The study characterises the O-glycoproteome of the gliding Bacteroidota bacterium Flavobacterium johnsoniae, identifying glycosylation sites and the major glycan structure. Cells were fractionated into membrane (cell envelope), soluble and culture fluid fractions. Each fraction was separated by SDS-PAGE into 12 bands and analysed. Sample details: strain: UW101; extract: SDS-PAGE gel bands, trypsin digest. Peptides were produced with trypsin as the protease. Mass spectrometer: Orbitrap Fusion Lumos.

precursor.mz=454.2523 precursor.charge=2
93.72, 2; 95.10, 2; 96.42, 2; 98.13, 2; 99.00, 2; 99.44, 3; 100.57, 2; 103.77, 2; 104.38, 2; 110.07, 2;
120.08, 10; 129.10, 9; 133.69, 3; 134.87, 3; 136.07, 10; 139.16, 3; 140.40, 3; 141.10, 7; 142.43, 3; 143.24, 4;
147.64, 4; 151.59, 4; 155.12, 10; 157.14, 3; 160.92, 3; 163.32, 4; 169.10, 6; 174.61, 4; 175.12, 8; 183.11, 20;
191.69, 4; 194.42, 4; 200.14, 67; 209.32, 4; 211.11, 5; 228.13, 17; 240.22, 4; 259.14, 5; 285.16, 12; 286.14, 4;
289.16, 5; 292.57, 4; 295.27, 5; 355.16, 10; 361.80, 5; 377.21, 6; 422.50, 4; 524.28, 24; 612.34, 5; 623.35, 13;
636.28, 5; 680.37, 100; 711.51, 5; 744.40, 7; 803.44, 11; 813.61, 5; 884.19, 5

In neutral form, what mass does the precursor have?
Take the m/z, subtract 1.00728, multiply what remains by 2, and you get 906.490 Da.

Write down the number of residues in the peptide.
8 residues in total.

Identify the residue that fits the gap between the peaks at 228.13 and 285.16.
With a residue mass of 57.02, glycine (G) matches the gap of 57.03.

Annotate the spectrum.
y6	680.37
a2	200.14
y4	524.28
b2	228.13
y5	623.35
b3	285.16
Imm-F	120.08
y1	175.12
y3	377.21
y2-NH3	259.14
b2-NH3	211.11

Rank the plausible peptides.
1. NLGVFTTR - 0.99

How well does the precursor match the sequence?
m/z (calc) = 454.2534; error = -2.5 ppm.